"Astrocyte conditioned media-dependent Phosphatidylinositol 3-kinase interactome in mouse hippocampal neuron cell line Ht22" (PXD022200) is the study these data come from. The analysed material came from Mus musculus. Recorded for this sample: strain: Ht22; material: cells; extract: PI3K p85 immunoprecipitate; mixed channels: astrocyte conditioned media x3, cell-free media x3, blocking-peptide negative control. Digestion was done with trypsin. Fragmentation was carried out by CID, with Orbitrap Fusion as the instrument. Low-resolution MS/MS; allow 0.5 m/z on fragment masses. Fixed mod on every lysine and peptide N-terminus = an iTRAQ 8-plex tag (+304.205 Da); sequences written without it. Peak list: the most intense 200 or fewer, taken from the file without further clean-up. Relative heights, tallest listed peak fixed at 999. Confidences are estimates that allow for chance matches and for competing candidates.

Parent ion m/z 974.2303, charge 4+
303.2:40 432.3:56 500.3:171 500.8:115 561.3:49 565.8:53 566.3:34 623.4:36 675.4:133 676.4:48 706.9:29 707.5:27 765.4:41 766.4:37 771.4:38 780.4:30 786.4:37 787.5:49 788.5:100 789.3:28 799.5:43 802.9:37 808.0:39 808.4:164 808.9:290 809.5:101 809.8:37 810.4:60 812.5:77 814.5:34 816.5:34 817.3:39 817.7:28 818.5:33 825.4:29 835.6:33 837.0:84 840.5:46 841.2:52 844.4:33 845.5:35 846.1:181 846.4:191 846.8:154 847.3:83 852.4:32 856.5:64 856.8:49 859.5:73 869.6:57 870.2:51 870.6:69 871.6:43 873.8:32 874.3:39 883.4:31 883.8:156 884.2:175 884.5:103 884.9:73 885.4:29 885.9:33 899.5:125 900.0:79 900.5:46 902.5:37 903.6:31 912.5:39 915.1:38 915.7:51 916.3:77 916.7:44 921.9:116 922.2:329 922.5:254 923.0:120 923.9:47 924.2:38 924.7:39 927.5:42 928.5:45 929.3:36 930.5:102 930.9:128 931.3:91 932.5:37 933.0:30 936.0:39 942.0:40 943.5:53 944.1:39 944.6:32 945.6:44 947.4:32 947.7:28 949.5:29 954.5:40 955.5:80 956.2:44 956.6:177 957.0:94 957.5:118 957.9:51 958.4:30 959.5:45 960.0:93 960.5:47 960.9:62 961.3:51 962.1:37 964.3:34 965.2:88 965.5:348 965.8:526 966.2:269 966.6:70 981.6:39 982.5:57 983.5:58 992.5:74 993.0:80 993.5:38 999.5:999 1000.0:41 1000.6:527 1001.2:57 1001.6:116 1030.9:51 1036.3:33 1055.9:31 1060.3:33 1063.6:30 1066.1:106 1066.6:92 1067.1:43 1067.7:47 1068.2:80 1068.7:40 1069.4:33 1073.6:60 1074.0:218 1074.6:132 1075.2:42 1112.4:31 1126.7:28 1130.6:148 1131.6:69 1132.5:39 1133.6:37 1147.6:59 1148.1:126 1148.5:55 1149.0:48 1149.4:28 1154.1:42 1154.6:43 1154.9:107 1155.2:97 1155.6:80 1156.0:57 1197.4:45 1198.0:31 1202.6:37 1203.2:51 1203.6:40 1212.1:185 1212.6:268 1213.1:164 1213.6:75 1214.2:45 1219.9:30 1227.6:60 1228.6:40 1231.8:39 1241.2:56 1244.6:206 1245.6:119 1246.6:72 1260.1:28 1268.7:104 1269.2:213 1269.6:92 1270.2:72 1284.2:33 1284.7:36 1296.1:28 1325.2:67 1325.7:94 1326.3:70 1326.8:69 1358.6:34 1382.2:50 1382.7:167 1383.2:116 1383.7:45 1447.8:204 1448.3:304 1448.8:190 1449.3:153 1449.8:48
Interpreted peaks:
m/z 999.5: y8
m/z 1244.6: y10
m/z 1447.8: b19^2
m/z 1212.1: b15^2
m/z 500.3: y8^2
m/z 1382.7: b18^2
m/z 1130.6: y9
m/z 675.4: y5
m/z 1148.1: b14^2
m/z 899.5: b10^2
m/z 1245.6: y10 M+1
m/z 1066.1: b13^2
m/z 1268.7: b16^2
m/z 884.5: y7-H2O
m/z 788.5: y6
m/z 957.0: b11^2
m/z 955.5: y15^2
m/z 1131.6: y9 M+1
m/z 432.3: y3
m/z 561.3: y4
m/z 676.4: y5 M+1
m/z 303.2: y2
m/z 902.5: y7
m/z 789.3: y6 M+1
Putative IDs:
* ADNNFNKEQQN(deam)AFYEILNMPNLNEEQR at M+1 [possible]
* ADNNFNKEQ(deam)QNAFYEILNMPNLNEEQR at M+1 [unlikely]
* ADNN(deam)FNKEQQN(deam)AFYEILNMPNLNEEQR [unlikely]
* ADN(deam)NFNKEQQN(deam)AFYEILNMPNLNEEQR [unlikely]
Measured neutral mass: 3892.892 Da (M+1 peak)